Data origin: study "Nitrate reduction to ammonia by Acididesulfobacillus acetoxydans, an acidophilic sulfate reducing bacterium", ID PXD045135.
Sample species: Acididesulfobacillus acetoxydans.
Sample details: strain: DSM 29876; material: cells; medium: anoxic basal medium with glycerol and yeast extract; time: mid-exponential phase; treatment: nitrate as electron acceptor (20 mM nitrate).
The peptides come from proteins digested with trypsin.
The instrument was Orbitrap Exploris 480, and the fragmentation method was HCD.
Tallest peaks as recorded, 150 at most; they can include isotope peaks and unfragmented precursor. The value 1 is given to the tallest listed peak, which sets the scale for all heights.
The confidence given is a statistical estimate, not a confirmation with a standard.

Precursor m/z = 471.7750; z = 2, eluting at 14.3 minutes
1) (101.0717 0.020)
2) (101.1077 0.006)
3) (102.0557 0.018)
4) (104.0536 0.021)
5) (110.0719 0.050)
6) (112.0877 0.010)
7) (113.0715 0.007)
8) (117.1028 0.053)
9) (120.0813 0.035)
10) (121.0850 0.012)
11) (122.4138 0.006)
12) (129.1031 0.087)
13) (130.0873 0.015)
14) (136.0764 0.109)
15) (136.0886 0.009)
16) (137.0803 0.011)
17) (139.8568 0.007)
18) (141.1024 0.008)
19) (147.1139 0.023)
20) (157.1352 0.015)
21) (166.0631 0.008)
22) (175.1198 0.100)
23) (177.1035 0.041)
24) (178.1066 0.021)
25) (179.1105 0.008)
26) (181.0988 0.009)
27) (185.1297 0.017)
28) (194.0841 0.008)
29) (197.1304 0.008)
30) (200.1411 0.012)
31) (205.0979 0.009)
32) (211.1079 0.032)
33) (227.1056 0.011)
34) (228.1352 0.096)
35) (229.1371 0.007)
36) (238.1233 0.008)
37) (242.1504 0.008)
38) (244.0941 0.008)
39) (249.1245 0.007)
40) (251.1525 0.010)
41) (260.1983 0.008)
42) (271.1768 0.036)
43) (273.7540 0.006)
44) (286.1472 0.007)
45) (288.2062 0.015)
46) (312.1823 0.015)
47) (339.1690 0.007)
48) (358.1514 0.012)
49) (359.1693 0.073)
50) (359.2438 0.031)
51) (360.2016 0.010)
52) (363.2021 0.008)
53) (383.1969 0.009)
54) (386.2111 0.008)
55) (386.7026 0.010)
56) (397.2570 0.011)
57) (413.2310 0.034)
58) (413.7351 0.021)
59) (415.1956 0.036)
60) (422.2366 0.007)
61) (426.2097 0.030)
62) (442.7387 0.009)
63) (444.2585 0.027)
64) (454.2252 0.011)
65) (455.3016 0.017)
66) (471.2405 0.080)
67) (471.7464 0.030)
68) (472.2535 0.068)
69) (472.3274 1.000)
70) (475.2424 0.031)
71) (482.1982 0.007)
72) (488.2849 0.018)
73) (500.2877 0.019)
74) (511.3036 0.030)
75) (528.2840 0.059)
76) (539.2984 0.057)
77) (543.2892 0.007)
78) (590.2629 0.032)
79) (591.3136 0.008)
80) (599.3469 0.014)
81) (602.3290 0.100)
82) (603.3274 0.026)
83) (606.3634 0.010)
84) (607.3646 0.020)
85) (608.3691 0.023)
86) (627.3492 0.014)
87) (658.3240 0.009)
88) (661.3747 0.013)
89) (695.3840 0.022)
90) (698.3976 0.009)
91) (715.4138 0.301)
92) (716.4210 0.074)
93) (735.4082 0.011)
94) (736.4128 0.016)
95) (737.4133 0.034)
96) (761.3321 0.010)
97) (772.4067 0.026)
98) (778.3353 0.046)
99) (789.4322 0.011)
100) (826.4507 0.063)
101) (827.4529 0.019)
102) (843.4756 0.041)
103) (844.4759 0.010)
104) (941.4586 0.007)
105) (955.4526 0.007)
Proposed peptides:
* VQLNEAIR (prob. 99%)
Molecular formula: C40H71N13O13
Monoisotopic mass: 941.5294 Da
Mass error: +6.4 ppm
Intensity explained: 29%
Cleavages seen: 7 of 7
Organism: Acididesulfobacillus acetoxydans
Observed mass: 941.535 Da
Peak labels: imm Q (101.0717), imm E (102.0557), imm R-NH3 (112.0877), y1 (175.1198), a2 (200.1411), b2-NH3 (211.1079), b2 (228.1352), b2 iso1 (229.1371), y2-NH3 (271.1768), y2 (288.2062), y3 (359.2438), y7-H2O++ (413.2310), y7-H2O++ iso1 (413.7351), y7++ (422.2366), y4 (488.2849), y5 (602.3290), y5 iso1 (603.3274), y6 (715.4138), y6 iso1 (716.4210), y7-NH3 (826.4507), y7-NH3 iso1 (827.4529), y7 (843.4756), y7 iso1 (844.4759)
Further peaks fit a co-eluting peptide: REEIVQTYHLK [z=3] - y1 (147.1139), y2 (260.1983), y3 (397.2570), b3 (415.1956), b4 (528.2840), b5 (627.3492), y5 (661.3747), y6 (789.4322)